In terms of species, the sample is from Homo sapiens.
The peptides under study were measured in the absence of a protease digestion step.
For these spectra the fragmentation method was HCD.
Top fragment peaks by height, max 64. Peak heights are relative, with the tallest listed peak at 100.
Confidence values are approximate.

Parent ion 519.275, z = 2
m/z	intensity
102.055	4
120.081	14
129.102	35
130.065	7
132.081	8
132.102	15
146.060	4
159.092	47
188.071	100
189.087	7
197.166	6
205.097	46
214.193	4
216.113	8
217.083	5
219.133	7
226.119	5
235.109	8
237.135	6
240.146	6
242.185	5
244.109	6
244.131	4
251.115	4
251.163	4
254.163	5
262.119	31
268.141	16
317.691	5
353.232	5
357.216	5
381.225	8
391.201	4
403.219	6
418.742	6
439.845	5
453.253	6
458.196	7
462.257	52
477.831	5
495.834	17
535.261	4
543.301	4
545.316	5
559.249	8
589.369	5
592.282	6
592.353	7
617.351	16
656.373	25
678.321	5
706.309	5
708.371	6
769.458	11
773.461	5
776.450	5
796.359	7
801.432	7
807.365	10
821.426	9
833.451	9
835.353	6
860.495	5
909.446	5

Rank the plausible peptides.
KLKDFSGGW, probability 99%

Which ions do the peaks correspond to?
120.08 imm F, 159.09 imm W, 205.10 y1, 214.19 a2, 242.19 b2, 244.11 y2-H2O, 262.12 y2, 357.22 int(LKD), 391.20 int(KDF), 796.36 y7, 833.45 b8, 909.45 y8

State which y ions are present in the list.
y1, y2, y7 and y8.

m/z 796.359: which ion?
At m/z 796.359: y7, corresponding to the last 7 residues (KDFSGGW), charge 1+.

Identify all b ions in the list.
b2 and b8.

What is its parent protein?
ATP-binding cassette sub-family F member 2 (ABCF2, Q9UG63), residues 225 to 233.